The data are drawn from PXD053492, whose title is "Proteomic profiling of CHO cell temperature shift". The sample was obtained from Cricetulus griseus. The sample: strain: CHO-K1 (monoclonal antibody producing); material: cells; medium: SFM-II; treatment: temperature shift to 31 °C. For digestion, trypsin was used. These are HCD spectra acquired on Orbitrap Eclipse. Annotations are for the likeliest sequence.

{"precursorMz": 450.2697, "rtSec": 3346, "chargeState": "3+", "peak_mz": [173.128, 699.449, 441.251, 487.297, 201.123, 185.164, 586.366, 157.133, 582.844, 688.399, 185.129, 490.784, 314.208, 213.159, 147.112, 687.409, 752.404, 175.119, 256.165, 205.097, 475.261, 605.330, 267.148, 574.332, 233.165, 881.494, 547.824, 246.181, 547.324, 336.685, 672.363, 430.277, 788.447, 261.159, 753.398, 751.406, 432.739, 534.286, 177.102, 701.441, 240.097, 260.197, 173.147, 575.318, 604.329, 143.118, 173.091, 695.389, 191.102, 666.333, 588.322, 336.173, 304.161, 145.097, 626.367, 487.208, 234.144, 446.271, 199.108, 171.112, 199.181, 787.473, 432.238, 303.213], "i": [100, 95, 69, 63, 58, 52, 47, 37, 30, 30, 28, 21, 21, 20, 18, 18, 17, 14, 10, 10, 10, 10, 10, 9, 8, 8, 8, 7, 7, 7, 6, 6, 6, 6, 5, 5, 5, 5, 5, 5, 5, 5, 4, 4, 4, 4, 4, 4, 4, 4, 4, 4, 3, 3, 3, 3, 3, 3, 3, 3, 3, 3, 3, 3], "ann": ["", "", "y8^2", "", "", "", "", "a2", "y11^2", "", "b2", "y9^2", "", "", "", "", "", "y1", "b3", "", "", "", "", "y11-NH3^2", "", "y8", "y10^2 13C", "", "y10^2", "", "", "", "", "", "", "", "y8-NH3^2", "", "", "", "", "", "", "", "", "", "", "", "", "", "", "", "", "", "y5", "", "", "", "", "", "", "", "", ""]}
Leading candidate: ALALVPGTPTRPR
Conf.: almost certain
Alternatives: none found
Formula: C60H105N19O16; Mass error: -8.4 ppm; Share of listed intensity explained: 25%; Bond coverage: 6 of 12; Precursor neutral mass: 1347.787 Da; Order not shown by the fragments: A1-L2, P6-T8, P9-P12